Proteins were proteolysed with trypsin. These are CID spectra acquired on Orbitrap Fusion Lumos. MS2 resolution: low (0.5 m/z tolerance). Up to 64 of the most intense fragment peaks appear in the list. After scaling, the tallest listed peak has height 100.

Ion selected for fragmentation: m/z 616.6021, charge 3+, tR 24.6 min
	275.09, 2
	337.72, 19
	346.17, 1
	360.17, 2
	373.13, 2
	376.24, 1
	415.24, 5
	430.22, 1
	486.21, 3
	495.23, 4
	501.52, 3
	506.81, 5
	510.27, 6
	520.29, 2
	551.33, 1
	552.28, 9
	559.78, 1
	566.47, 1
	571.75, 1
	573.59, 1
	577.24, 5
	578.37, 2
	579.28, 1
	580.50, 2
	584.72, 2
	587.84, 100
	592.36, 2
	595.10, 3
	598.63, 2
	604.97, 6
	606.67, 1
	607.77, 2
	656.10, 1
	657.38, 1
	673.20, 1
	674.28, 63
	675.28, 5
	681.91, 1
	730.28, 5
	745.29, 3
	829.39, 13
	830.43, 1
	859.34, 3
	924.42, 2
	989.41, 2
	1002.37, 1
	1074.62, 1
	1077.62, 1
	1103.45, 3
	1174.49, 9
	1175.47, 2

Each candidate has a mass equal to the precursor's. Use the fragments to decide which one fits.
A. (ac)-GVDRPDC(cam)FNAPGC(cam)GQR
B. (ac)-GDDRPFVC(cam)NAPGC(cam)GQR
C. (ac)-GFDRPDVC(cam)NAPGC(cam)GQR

B fits best.

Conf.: 99%
Labelled peaks: 577.24: y5, 674.28: y6 +P, 337.72: y6^2, 745.29: y7 +A, 373.13: y7^2, 859.34: y8 +N, 510.27: y9^2 +C(cam), 486.21: b4, 730.28: b6 +PF, 829.39: b7 +V, 415.24: b7^2, 989.41: b8 +C(cam), 495.23: b8^2, 1103.45: b9 +N, 552.28: b9^2, 1174.49: b10 +A, 587.84: b10^2, 578.37: y5+i, 675.28: y6+i, 830.43: b7+i, 1175.47: b10+i